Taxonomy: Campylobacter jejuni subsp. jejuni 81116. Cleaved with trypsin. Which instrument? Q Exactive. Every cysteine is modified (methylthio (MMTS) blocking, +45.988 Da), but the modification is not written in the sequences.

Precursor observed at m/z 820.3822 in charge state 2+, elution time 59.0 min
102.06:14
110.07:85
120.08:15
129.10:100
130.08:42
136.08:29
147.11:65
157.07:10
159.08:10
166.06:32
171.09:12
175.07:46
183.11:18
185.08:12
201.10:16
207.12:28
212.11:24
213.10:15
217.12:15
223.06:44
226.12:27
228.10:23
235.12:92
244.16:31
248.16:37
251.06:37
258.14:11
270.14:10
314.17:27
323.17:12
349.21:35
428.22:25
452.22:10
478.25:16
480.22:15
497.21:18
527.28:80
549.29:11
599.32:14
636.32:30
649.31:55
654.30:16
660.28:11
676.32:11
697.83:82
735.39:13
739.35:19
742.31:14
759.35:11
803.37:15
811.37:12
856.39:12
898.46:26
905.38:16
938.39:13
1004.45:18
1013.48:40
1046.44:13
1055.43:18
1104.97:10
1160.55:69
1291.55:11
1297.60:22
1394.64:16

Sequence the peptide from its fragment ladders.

For the precursor at m/z 820.3822 in charge state 2+, the neutral mass is 1638.750 Da.

y fragments, read from the C-terminus, starting with one water and one proton (19.018):
y1 147.11: +128.09 = K
y2 248.16: +101.05 = T
y3 349.21: +101.05 = T
y4 478.25: +129.04 = E
y5 549.29: +71.04 = A
y6 636.32: +87.03 = S
y7 735.39: +99.07 = V
y8 898.46: +163.07 = Y
y9 1013.48: +115.02 = D
y10 1160.55: +147.07 = F
y11 1297.60: +137.05 = H
y12 1394.64: +97.04 = P
How far from the last y ion to MH+? 245.12 = a stretch of undetermined residues

b series | from N-terminus | start H+ (1.007):
b? 480.22: +479.21 = a stretch of undetermined residues
b? 742.31: +262.09 = possibly C(+45.99) + L/I, or D + F, or M + M
b? 905.38: +163.07 = Y
b? 1004.45: +99.07 = V
b? 1291.55: +287.10 = a stretch of undetermined residues
Last b ion to MH+ minus water: 330.20 = a stretch of undetermined residues

Result: (245.12 Da)PHFDYVSAETTK, incomplete where a mass is shown.

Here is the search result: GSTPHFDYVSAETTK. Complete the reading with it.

245.12 Da is GST, whose residues add up to 245.101.
Total: 1638.753 Da calculated, 1638.750 Da from the precursor.

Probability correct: 99%
Annotation: 102.06 is immonium E, 110.07 is immonium H, 120.08 is immonium F, 129.10 is y_1-H2O, 136.08 is immonium Y, 147.11 is y_1, 207.12 is int(PH-CO), 228.10 is b_3-H2O, 235.12 is int(PH), 248.16 is y_2, 349.21 is y_3, 452.22 is a_5, 478.25 is y_4, 480.22 is b_5, 497.21 is int(PHFD), 549.29 is y_5, 636.32 is y_6, 649.31 is y_11²⁺, 660.28 is int(PHFDY), 697.83 is y_12²⁺, 735.39 is y_7, 739.35 is y_13-H2O²⁺, 742.31 is b_7, 759.35 is int(PHFDYV), 811.37 is precursor-H2O²⁺, 898.46 is y_8, 905.38 is b_8, 1004.45 is b_9, 1013.48 is y_9, 1160.55 is y_10, 1291.55 is b_12, 1297.60 is y_11, 1394.64 is y_12